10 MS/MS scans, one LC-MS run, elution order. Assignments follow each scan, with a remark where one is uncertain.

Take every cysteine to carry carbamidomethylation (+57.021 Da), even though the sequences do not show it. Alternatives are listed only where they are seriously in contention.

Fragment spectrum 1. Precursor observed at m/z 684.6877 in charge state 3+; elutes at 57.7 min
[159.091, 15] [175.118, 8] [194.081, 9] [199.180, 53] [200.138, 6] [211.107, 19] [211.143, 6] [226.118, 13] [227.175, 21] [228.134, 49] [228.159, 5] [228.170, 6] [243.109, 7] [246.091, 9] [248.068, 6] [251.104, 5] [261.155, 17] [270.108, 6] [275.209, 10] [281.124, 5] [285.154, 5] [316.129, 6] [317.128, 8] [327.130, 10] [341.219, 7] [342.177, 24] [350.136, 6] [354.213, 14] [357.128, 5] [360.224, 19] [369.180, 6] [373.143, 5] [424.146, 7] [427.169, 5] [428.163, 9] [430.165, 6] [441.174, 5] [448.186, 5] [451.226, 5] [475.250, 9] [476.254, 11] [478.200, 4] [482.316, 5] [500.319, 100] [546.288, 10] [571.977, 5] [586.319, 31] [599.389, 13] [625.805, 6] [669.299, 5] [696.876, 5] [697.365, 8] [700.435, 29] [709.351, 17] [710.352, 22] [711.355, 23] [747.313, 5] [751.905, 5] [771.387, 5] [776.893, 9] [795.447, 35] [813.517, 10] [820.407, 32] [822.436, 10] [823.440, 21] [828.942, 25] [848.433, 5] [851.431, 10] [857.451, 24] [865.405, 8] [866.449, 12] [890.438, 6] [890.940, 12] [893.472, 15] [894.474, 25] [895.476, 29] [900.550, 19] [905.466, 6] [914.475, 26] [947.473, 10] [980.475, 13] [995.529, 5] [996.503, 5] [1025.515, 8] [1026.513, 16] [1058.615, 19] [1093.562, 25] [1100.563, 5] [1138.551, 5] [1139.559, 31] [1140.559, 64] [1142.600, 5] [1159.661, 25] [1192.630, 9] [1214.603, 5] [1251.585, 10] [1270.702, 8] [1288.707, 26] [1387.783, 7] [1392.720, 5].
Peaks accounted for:
  228.17 a3
  586.32 y5
  696.88 y12^2
  776.89 y13^2
  820.41 y14^2
  851.43 y7
  980.48 y8
  1093.56 y9
  1192.63 y10
Call: AALRSCSLVLEHQPDNIK selected as M+1
Probability correct: 0.65
Runners-up: anything else 0.35

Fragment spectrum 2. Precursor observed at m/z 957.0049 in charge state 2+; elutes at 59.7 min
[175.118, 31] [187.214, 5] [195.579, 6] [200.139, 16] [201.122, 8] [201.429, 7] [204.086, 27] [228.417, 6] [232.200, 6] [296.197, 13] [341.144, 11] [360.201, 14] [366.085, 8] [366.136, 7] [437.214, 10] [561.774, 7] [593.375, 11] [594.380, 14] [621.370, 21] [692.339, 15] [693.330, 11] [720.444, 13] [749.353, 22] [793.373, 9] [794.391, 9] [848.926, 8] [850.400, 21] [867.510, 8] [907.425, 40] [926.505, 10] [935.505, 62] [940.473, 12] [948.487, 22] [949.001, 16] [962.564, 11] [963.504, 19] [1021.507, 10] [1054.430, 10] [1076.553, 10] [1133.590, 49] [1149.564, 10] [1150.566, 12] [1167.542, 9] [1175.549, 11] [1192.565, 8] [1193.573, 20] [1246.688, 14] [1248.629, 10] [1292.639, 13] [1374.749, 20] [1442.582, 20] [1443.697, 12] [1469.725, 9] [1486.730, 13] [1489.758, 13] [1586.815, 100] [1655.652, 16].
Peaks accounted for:
  175.12 y1
  201.12 b2
  296.20 b3-H2O
  437.21 y3
  593.38 a6
  594.38 a6 iso1
  621.37 b6
  692.34 y6
  720.44 b7
  793.37 y7
  850.40 y8
  907.43 y9
  1175.55 y11-NH3
  1192.57 y11
  1193.57 y11 iso1
Call: VTILGHVQ(deam)RGGTPSAFDR selected as M+1
Probability correct: 0.90
Runners-up: none
Species: Homo sapiens

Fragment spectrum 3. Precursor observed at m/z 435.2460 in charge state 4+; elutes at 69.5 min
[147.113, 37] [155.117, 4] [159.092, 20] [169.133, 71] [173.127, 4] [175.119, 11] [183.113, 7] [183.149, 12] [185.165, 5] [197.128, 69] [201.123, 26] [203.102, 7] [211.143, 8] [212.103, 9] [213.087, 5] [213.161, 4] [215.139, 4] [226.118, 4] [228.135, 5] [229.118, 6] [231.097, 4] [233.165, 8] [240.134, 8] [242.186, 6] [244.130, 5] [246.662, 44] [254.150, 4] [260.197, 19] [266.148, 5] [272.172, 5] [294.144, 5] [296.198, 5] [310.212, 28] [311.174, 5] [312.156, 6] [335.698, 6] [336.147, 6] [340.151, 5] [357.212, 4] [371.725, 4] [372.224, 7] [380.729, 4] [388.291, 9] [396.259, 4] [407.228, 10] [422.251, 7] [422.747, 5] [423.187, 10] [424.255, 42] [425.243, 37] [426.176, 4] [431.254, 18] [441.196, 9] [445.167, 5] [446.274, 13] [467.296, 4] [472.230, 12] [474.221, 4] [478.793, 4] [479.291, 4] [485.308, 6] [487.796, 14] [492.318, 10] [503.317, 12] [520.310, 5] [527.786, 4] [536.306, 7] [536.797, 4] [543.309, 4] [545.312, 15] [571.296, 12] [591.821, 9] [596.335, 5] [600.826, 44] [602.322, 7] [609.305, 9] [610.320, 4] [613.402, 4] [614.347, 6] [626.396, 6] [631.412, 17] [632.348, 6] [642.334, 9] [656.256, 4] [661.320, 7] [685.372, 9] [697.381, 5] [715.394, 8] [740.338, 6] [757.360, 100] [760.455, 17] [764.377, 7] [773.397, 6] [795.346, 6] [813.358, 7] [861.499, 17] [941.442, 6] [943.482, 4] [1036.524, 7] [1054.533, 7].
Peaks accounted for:
  147.11 y1
  169.13 a2
  185.17 int. VI-CO
  197.13 b2
  201.12 int. DL-CO
  203.10 int. TE-CO
  211.14 y5^3
  213.09 int. TE-H2O
  213.16 int. VI
  215.14 int. LT
  229.12 int. DL
  231.10 int. TE
  242.19 y2-H2O
  244.13 int. KD
  260.20 y2
  310.21 b3
  340.15 int. N(-nh3)IE
  357.21 int. DKL
  371.73 y6-H2O^2
  372.22 int. KDK
  380.73 y6^2
  388.29 y3
  407.23 b4
  422.25 y7-H2O^2
  422.75 y7-NH3^2
  431.25 y7^2
  474.22 int. TEKD
  478.79 y8-H2O^2
  479.29 y8-H2O^2 iso1
  485.31 y4-H2O
  487.80 y8^2
  492.32 a5
  503.32 y4
  520.31 b5
  536.31 y9-H2O^2
  536.80 y9-NH3^2
  545.31 y9^2
  600.83 y10-H2O^2
  613.40 y5-H2O
  631.41 y5
  760.46 y6
  764.38 b7
  861.50 y7
Call: PVIN(-nh3)IEDLTEKDKLK
Probability correct: 0.55
Runners-up: anything else 0.45

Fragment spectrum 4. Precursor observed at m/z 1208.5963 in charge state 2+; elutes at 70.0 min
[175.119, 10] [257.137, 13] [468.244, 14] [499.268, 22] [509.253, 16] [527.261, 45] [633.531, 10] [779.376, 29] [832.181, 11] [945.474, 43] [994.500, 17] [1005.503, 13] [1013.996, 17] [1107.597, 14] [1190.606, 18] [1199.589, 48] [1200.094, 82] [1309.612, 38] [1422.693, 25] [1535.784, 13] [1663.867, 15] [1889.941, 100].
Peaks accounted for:
  175.12 y1
  468.24 int. PEQL
  499.27 a4
  509.25 b4-H2O
  527.26 b4
  779.38 y7
  945.47 y17^2
  994.50 b8
  1005.50 y18-NH3^2
  1014.00 y18^2
  1107.60 b9
  1190.61 b10-H2O
  1199.59 precursor-H2O^2
  1200.09 precursor-NH3^2
  1309.61 y12
  1422.69 y13
  1535.78 y14
  1663.87 y15
  1889.94 y17
Call: Q(deam)LFHPEQLITGKEDAANNYAR
Probability correct: 0.90
Runners-up: none
Precursor error: -1.6 ppm | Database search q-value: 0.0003

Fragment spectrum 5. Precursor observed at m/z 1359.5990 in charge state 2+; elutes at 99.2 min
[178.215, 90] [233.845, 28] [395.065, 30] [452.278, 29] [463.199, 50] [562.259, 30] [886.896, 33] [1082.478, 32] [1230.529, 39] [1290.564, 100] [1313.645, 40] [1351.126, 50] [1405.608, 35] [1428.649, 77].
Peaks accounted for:
  463.20 b3
  1290.56 y12
  1428.65 b12
Call: FWEVISDEHGIDPTGTYHGDSDLQ
Probability correct: 0.60
Runners-up: anything else 0.40

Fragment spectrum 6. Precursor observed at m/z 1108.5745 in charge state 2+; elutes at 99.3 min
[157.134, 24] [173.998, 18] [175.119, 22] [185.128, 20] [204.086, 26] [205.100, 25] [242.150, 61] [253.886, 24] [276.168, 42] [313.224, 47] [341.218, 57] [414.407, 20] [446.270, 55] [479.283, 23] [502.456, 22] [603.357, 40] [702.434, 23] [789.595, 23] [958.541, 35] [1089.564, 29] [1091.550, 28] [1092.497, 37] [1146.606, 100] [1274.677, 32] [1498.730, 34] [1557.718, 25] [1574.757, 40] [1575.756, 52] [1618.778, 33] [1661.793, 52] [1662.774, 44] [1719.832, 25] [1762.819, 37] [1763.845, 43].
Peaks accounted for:
  157.13 a2
  175.12 y1
  185.13 b2
  242.15 b3
  276.17 y2
  313.22 a4
  341.22 b4
  446.27 y4
  603.36 y5
  702.43 y6
  958.54 y9
  1089.56 y10
  1146.61 y11
  1274.68 y12
  1557.72 y16-NH3
  1574.76 y16
  1575.76 y16 iso1
  1661.79 y17
  1762.82 y18
Call: AIGVLTSGGDAQGMNAAVR(cit)AVTR
Probability correct: 0.90
Runners-up: none
Precursor error: -1.6 ppm | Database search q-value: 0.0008 | Species: Homo sapiens

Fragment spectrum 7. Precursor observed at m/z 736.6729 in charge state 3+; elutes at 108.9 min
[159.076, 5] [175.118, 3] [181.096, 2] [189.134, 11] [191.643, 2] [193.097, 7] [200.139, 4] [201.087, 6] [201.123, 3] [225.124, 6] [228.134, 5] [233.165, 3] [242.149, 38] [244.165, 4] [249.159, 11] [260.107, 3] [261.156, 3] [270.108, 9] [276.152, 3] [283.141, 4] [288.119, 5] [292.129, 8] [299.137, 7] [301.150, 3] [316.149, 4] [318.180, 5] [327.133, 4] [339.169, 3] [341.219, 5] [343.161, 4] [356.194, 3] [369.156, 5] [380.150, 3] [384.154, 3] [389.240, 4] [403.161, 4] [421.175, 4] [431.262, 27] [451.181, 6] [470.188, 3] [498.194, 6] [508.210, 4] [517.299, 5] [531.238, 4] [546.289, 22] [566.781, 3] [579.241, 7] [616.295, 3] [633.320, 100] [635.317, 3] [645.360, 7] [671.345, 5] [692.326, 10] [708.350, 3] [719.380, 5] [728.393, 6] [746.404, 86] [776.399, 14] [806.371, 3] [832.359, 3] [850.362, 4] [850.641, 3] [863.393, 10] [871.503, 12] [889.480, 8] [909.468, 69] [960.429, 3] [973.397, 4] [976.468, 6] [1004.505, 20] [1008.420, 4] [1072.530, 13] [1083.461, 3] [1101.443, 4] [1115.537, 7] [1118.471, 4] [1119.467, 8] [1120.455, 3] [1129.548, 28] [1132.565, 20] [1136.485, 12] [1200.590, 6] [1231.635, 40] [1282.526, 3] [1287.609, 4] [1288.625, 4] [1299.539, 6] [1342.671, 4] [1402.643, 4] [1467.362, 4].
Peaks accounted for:
  159.08 b2
  189.13 y1
  200.14 int. LN-CO
  201.12 int. LS
  228.13 int. LN
  242.15 int. QL
  270.11 b3-H2O
  288.12 b3
  292.13 int. YQ
  299.14 int. YY-CO
  301.15 y2-NH3
  316.15 int. LSD
  318.18 y2
  327.13 int. YY
  343.16 int. LND
  356.19 int. QLN
  384.15 int. GYY
  403.16 int. EYQ-H2O
  421.18 int. EYQ
  431.26 y3
  451.18 b4
  546.29 y4
  579.24 b5
  616.30 y5-NH3
  633.32 y5
  635.32 y11-H2O^2
  692.33 b6
  728.39 y6-H2O
  746.40 y6
  806.37 b7
  909.47 y7
  1008.42 b9
  1072.53 y8
  1118.47 b11-H2O
  1119.47 b11-NH3
  1129.55 y9
  1136.49 b11
  1200.59 y10
  1282.53 b12-NH3
  1287.61 y11
  1299.54 b12
  1402.64 y12
Call: ASEYQLNDSAGYYLSDLER(me)
Probability correct: 0.55
Runners-up: ASEYQLNDSAGYYLSDLE(me)R 0.30
Same sequence; the site is what is uncertain.
Species: Homo sapiens

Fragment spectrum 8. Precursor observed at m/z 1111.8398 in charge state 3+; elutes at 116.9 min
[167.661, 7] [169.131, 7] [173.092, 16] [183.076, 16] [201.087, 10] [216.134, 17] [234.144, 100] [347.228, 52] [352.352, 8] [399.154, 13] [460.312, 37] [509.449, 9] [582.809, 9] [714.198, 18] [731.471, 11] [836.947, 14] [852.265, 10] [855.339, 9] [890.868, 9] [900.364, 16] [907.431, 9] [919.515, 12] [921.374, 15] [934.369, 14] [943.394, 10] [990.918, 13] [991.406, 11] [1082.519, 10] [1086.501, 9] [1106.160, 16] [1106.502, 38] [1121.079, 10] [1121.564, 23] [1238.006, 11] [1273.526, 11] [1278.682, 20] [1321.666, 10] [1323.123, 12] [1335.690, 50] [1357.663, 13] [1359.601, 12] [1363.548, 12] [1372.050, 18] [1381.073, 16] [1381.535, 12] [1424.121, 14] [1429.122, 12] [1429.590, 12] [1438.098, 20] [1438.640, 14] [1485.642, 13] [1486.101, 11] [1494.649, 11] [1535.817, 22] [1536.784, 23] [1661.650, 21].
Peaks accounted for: no assignments
Call: none found

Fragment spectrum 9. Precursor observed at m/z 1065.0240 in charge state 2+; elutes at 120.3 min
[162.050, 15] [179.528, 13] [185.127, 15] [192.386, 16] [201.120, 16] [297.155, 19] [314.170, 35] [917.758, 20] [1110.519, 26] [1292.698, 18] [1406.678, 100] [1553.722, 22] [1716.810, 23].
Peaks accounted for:
  185.13 b2
  297.16 int. PAQ
  314.17 b3
  1110.52 y9
  1406.68 y12
  1553.72 y13
  1716.81 y14
Call: ALEVYFPAQYVDQTDLEK
Probability correct: 0.90
Runners-up: none
Precursor error: -1.4 ppm | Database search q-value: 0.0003 | Species: Homo sapiens

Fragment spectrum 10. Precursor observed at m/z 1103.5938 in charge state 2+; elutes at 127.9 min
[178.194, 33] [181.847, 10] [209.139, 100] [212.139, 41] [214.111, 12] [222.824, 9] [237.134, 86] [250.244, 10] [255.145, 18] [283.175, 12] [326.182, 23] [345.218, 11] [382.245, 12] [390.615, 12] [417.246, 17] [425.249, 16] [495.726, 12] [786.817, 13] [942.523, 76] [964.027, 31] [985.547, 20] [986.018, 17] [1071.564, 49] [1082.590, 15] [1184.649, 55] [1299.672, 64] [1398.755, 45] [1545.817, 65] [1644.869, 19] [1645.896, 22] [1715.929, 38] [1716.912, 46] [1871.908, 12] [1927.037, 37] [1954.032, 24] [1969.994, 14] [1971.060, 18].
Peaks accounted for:
  209.14 a2
  237.13 b2
  417.25 y3
  942.52 y8
  1071.56 y9
  1184.65 y10
  1299.67 y11
  1398.76 y12
  1545.82 y13
  1644.87 y14
  1715.93 y15
Call: HVPRAVFVDLEPTVIDEIR selected as M+1
Probability correct: 0.90
Runners-up: none
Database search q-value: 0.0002 | Species: Homo sapiens

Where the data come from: The sample comes from Homo sapiens. Sample conditions: material: retinal pigment epithelium, organelle-enriched fraction; clinical group: early AMD (Minnesota Grading System stage 2). enzyme=trypsin. The instrument was Orbitrap Fusion Lumos.